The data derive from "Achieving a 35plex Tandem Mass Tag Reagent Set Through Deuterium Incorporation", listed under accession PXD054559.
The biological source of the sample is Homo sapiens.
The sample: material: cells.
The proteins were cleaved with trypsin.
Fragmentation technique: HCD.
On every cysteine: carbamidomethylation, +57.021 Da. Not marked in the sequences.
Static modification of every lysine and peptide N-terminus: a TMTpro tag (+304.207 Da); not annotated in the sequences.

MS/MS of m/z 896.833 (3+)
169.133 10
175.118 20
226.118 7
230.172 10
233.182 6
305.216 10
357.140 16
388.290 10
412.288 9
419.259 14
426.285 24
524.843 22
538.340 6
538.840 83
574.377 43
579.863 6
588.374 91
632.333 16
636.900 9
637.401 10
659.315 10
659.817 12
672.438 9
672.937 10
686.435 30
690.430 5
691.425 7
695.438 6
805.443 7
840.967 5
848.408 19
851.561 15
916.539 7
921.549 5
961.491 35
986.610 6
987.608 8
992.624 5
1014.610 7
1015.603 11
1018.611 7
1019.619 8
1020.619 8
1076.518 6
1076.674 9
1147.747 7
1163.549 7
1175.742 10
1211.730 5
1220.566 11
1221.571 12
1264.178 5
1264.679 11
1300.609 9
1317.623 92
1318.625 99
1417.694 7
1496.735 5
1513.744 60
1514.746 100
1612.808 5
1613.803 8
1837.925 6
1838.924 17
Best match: NKPQVPVPGSDISETQVER
Confidence in the match: 99%
Mods: only the fixed ones
Chemical formula: C104[13C]14H196N28[15N]4O38
Calculated mass: 2687.4739 Da
Matched intensity: 75%
Cleavages seen: 13 of 18
Precursor neutral mass: 2687.477 Da
Labelled peaks: {"175.118": "y1", "226.118": "internal-PQ", "305.216": "intact tag", "357.140": "internal-PGSD", "419.259": "b1", "426.285": "b2++", "538.840": "b4++", "579.863": "b5-NH3++", "588.374": "b5++", "632.333": "y5", "636.900": "b6++", "637.401": "b6++ iso1", "659.315": "y12++", "659.817": "y12++ iso1", "686.435": "b7++", "848.408": "y7", "851.561": "b2", "961.491": "y8", "1076.518": "y9", "1076.674": "b4", "1147.747": "a5", "1163.549": "y10", "1175.742": "b5", "1220.566": "y11", "1221.571": "y11 iso1", "1300.609": "y12-NH3", "1317.623": "y12", "1318.625": "y12 iso1", "1496.735": "y14-NH3", "1513.744": "y14", "1514.746": "y14 iso1", "1612.808": "y15", "1613.803": "y15 iso1", "1837.925": "y17"}